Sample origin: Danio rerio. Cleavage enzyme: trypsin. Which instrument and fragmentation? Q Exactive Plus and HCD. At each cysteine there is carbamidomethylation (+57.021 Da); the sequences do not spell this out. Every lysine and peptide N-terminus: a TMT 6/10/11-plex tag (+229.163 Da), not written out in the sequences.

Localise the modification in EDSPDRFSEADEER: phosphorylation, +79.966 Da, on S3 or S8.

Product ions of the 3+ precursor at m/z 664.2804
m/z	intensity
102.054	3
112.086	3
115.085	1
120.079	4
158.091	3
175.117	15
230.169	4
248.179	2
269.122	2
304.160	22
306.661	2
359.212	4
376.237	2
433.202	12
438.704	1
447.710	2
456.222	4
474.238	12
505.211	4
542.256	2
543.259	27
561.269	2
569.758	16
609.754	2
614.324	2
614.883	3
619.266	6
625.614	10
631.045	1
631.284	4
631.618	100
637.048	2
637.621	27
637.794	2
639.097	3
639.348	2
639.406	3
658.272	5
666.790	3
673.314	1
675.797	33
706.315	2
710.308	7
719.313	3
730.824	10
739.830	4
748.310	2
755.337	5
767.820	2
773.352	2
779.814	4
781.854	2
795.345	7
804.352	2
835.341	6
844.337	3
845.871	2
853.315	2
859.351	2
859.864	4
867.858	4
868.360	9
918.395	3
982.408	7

S3 fits y9++ at 569.758, y11++ at 675.797 and y8 at 982.408; the alternative, S8, fails to. Modified at S3: EDS[Phospho]PDRFSEADEER.

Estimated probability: 99%
Peaks accounted for: 102.05 (imm E), 112.09 (imm R-NH3), 120.08 (imm F), 158.09 (y1-NH3), 175.12 (y1), 230.17 (intact tag), 304.16 (y2), 359.21 (b1), 433.20 (y3), 474.24 (b2), 505.21 (b6++), 543.26 (b3-H3PO4), 569.76 (y9++), 619.27 (y5), 631.62 (parent-H3PO4+++), 637.79 (b9-H3PO4++), 658.27 (parent-H2O+++), 666.79 (y11-H2O++), 673.31 (b10-H3PO4++), 675.80 (y11++), 710.31 (y12-H3PO4++), 730.82 (b11-H3PO4++), 748.31 (y6), 755.34 (b5-H3PO4), 767.82 (y13-H3PO4++), 779.81 (b11++), 795.35 (b12-H3PO4++), 835.34 (y7), 844.34 (b12++), 853.32 (b5), 859.86 (b13-H3PO4++), 982.41 (y8)